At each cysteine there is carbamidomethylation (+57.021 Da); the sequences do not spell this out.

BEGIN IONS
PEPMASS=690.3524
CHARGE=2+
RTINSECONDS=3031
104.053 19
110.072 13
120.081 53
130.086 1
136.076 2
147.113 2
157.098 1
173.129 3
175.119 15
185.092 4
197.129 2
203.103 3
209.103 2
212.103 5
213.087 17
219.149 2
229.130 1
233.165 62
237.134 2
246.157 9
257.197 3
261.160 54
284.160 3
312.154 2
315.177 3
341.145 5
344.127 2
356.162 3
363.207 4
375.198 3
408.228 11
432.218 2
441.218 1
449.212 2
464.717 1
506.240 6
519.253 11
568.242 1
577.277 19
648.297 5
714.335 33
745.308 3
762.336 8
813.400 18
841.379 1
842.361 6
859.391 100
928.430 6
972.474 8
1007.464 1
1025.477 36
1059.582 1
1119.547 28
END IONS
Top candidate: FIFLPNESGEAR [confident]
Formula: C63H94N16O19
Mass error: +1.5 ppm
Matched intensity: 64%
Cleavages seen: 10 of 11
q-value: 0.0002
Source protein: Lipoprotein (TPE_1955, S6A8U3)
Position in protein: 36-47
Stretches of unproven order: F1-I2
Marked peaks:
m/z 120.08: imm(F)
m/z 175.12: y1
m/z 212.10: internal PN
m/z 229.13: y2-NH3
m/z 233.17: a2
m/z 246.16: y2
m/z 261.16: b2
m/z 341.15: internal PNE
m/z 375.20: y3
m/z 408.23: b3
m/z 432.22: y4
m/z 519.25: y5
m/z 648.30: y6
m/z 745.31: y7-NH3
m/z 762.34: y7
m/z 841.38: y8-H2O
m/z 842.36: y8-NH3
m/z 859.39: y8
m/z 972.47: y9
m/z 1119.55: y10

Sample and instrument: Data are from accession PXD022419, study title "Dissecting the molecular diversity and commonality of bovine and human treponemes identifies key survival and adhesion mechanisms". Sample conditions: organism: Treponema pedis; material: cell pellet. The peptides result from digestion with trypsin. Acquisition instrument: Q Exactive.